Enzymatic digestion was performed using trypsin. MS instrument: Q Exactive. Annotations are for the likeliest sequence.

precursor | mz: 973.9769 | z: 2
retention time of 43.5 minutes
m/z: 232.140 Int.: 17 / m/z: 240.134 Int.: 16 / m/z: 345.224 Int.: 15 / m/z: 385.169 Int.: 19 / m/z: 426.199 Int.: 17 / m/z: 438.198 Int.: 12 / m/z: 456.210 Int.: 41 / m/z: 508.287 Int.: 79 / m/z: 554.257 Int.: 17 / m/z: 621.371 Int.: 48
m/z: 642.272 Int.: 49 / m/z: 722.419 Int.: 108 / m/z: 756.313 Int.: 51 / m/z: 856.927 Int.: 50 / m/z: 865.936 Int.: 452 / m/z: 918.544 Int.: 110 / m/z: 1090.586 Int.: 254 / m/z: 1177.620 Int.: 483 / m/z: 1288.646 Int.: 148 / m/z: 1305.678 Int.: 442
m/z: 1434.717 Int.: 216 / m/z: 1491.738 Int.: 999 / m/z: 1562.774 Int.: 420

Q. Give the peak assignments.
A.
ion	m/z
y2	232.14
y3	345.22
y4	508.29
y5	621.37
y6	722.42
y8	918.54
y10	1090.59
y11	1177.62
y12	1305.68
y13	1434.72
y14	1491.74
y15	1562.77
y17 2+	865.94
b4	385.17
b5	456.21
b7	642.27
y12-NH3	1288.65
y17-H2O 2+	856.93
b5-H2O	438.20
int PAA	240.13
int PAAGE	426.20
int PAAGEQ	554.26

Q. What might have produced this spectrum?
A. TDPAAGEQSDGPVTLYIGR
Probability: 0.99
Other contenders: none close

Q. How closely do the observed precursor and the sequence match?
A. +0.6 ppm, based on a calculated m/z of 973.9763.